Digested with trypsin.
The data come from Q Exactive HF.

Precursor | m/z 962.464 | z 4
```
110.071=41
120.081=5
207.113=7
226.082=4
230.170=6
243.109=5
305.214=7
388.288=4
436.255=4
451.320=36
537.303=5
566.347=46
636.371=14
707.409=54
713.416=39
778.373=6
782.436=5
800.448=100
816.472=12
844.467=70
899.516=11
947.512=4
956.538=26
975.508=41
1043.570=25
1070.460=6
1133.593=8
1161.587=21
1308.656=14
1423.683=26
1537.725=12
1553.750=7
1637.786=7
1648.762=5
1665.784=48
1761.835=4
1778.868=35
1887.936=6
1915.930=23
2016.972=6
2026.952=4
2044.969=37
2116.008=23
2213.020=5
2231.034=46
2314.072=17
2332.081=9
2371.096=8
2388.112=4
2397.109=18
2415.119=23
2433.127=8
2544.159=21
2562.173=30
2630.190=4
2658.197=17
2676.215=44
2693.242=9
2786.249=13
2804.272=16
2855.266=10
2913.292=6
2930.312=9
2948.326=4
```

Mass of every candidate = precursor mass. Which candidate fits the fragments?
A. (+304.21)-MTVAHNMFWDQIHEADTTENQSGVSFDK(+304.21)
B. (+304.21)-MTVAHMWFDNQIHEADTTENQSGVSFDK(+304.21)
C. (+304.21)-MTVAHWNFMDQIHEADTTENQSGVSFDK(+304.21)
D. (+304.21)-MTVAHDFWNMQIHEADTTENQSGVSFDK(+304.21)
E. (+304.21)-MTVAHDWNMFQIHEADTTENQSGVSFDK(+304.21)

Final answer: B, (+304.21)-MTVAHMWFDNQIHEADTTENQSGVSFDK(+304.21). Number of matched b and y ions: 25 for A, 29 for B, 25 for C, 25 for D and 25 for E.

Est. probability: 99%
Fragment annotation:
451.320	y1
566.347	y2
713.416	y3
800.448	y4
899.516	y5
956.538	y6
1043.570	y7
436.255	b1
537.303	b2
636.371	b3
707.409	b4
844.467	b5
975.508	b6
1161.587	b7
1308.656	b8
1423.683	b9
1537.725	b10
1665.784	b11
1778.868	b12
1915.930	b13
2044.969	b14
2116.008	b15
2231.034	b16
2332.081	b17
2433.127	b18
2562.173	b19
2676.215	b20
2804.272	b21
2948.326	b23
782.436	y4-H2O
1648.762	b11-NH3
1761.835	b12-NH3
2026.952	b14-H2O
2213.020	b16-H2O
2314.072	b17-H2O
2415.119	b18-H2O
2544.159	b19-H2O
2658.197	b20-H2O
2786.249	b21-H2O
2930.312	b23-H2O
816.472	a5
947.512	a6
1133.593	a7
1637.786	a11
1887.936	a13
2016.972	a14
243.109	int(NQ)
110.071	imm. H
120.081	imm. F
305.214	cleaved tag